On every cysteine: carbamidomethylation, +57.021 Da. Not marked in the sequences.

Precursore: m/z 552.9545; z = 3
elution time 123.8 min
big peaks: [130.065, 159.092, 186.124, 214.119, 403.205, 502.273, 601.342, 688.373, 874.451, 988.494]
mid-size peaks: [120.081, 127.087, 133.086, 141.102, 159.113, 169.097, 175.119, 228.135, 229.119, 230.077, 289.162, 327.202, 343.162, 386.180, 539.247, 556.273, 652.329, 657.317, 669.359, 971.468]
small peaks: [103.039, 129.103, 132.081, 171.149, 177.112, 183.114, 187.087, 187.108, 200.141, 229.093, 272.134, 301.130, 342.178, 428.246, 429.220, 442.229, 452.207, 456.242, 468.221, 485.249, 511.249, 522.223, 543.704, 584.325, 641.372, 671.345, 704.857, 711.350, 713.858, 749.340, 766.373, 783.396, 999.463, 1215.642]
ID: NVLDNLNWSVVNNR, probability 99%
Chemical formula: C71H113N23O23 | Share of listed intensity explained: 83% | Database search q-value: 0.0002 | Organism: Saccharomyces cerevisiae | Precursor neutral mass: 1655.842 Da | Residues the ladder does not order: N1-V2
Explained peaks:
ion	m/z
y6	688.373
y4	502.273
a2	186.124
immonium W	159.092
y5	601.342
y7	874.451
y3	403.205
b2	214.119
y8	988.494
internal-SV-18	169.097
internal-LDN	343.162
b6	669.359
y1	175.119
b6-17	652.329
y8-17	971.468
internal-DN	230.077
b3	327.202
internal-SV-28	159.113
y11-17^2+	657.317
y3-17	386.180
internal-NL	228.135
b5	556.273
internal-LD	229.119
b5-17	539.247
y2	289.162
b7-17	766.373
y12-17^2+	713.858
internal-SV	187.108
b4	442.229
internal-NL-28	200.141
internal-NW	301.130
y2-17	272.134
y7-17^2+	429.220
internal-LDNL	456.242
y4-17	485.249
b7	783.396
internal-NN	229.093
internal-NLN	342.178
y6-17	671.345

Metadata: Sample from Saccharomyces cerevisiae. The sample: material: mitochondria. The digesting enzyme was trypsin. Which instrument? Orbitrap Exploris 480.